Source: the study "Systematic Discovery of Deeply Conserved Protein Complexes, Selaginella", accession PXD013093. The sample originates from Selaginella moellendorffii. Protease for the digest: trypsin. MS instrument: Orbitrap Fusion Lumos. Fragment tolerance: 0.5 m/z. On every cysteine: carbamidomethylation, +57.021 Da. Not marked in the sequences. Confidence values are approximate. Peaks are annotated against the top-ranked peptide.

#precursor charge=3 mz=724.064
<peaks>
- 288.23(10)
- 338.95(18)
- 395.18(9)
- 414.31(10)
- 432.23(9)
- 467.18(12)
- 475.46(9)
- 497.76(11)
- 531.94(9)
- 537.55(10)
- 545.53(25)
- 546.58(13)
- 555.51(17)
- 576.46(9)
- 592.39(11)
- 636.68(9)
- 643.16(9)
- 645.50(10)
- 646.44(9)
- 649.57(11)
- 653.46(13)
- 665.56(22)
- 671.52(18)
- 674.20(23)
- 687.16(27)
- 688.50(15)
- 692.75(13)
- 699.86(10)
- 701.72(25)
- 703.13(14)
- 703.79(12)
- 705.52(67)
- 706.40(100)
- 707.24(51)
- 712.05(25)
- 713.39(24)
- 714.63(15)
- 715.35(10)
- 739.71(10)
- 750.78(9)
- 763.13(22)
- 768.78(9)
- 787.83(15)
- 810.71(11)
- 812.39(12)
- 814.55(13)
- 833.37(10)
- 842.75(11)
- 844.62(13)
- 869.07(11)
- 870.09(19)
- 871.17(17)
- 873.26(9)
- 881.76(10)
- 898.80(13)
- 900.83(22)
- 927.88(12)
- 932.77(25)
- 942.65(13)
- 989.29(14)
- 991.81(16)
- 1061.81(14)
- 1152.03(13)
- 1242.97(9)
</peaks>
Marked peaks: 288.23 y2 +IR | 545.53 y5 +IGS | 395.18 y8++ +DGA | 932.77 y10 +GS | 467.18 y10++ | 1061.81 y11 +E | 645.50 y13++ +EV | 881.76 b9 | 555.51 b11++ +EV | 870.09 b18++ | 898.80 b19++ +G
Interpretation: AVKPVVTSVEVEGSDGAIGSIR [highly likely]
Formula: C93H160N26O33 | Intensity explained: 15% | Protein match: Bet v I/Major latex protein domain-containing protein (SELMODRAFT_164509, D8QP06) | Protein positions: 32-53 | Neutral mass: 2169.170 Da